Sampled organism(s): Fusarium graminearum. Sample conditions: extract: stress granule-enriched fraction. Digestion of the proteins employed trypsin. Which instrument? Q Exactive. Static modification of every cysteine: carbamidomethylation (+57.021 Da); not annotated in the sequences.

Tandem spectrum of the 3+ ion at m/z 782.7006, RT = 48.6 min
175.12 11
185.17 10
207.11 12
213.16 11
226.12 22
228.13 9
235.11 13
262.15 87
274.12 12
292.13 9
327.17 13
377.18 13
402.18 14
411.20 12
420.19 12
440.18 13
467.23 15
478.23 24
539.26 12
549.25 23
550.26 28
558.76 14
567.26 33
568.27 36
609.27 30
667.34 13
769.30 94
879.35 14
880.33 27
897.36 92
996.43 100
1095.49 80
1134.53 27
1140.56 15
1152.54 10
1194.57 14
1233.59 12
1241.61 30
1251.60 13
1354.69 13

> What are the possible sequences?
FSGFGAPQTGTTVVVQCMTDSR
Reliability: 0.99

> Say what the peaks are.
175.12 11 y1
185.17 10 ?
207.11 12 a2
213.16 11 ?
226.12 22 int. PQ
228.13 9 int. VQ
235.11 13 b2
262.15 87 y2
274.12 12 b3-H2O
292.13 9 b3
327.17 13 int. PQT
377.18 13 y3
402.18 14 ?
411.20 12 ?
420.19 12 ?
440.18 13 y7-H2O++
467.23 15 ?
478.23 24 y4
539.26 12 a6
549.25 23 b6-H2O
550.26 28 ?
558.76 14 ?
567.26 33 b6
568.27 36 ?
609.27 30 y5
667.34 13 ?
769.30 94 y6
879.35 14 y7-H2O
880.33 27 y7-NH3
897.36 92 y7
996.43 100 y8
1095.49 80 y9
1134.53 27 b12-H2O
1140.56 15 ?
1152.54 10 b12
1194.57 14 y10
1233.59 12 b13-H2O
1241.61 30 ?
1251.60 13 b13
1354.69 13 ?

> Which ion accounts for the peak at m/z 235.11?
The peak at m/z 235.11 belongs to b2, i.e. the first 2 residues (FS), charge 1+.

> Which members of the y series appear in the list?
y1, y2, y3, y4, y5, y6, y7, y8, y9 and y10.